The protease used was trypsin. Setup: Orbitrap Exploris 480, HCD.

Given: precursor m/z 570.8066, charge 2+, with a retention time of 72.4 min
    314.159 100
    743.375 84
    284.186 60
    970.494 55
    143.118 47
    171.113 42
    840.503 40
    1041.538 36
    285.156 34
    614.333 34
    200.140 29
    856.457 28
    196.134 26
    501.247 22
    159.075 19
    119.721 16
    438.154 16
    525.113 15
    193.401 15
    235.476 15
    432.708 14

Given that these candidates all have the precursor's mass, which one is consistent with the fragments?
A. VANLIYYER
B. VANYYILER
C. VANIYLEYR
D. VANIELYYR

It is D, VANIELYYR. The matched b and y ions number 6 for A, 5 for B, 6 for C and 8 for D.

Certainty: 99%
Explained peaks: 743.375 is y5+, 970.494 is y7+, 143.118 is a2+, 171.113 is b2+, 1041.538 is y8+, 285.156 is b3+, 614.333 is y4+, 856.457 is y6+, 501.247 is y3+